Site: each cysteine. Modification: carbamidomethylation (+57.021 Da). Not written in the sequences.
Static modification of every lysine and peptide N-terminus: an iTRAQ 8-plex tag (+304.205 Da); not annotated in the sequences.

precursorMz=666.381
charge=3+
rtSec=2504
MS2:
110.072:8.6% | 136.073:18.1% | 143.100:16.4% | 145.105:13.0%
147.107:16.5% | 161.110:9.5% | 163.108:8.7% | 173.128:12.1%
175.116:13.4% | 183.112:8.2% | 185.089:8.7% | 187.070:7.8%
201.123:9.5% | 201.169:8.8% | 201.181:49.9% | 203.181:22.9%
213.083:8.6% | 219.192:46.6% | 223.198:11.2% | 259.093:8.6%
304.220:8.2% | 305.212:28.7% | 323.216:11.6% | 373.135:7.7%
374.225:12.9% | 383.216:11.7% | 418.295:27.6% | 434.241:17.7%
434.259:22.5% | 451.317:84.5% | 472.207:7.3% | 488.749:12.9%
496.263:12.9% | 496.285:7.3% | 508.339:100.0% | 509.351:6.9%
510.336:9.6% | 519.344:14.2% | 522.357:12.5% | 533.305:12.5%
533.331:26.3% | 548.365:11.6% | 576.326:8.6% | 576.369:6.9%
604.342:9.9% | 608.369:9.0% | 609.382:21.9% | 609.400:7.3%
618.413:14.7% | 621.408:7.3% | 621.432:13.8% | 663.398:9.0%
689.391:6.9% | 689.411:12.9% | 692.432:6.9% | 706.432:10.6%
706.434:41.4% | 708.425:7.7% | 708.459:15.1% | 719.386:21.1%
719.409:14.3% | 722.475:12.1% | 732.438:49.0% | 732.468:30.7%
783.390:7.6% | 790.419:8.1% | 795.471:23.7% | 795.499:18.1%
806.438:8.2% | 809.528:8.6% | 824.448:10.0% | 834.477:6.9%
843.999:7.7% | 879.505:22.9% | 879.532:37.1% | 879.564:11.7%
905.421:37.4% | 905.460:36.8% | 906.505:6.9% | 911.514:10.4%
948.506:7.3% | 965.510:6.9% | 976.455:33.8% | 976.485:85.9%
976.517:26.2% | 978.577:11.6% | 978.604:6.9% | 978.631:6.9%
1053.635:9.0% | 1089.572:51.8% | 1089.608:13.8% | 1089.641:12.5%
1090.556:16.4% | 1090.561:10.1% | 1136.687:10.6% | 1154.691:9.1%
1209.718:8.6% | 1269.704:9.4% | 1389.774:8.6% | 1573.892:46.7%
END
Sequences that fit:
1) EVADADALISSLGK (confidence 0.99)
PTMs: only the fixed ones; Molecular formula: C73[13C]14H149N21[15N]2O29; Theoretical neutral mass: 1996.1302 Da; Matched intensity: 30%; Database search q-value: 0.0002; Neutral mass: 1996.121 Da
Labelled peaks: 451.317 y1 +K, 508.339 y2 +G, 621.432 y3 +L, 708.459 y4 +S, 795.499 y5 +S, 434.259 b1 +E, 533.331 b2 +V, 719.386 b4 +AD, 790.419 b5 +A, 905.460 b6 +D, 976.485 b7 +A, 1089.572 b8 +L, 576.369 a3, 373.135 int. ADAD, 305.212 tag ion

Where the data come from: Sample origin: Arachis hypogaea. Sample conditions: run type: fraction series; material: shell; extract: high-pH reversed-phase peptide fraction; itraq channels: mixed treatment conditions. Proteolysis: trypsin. Source instrument: TripleTOF 5600.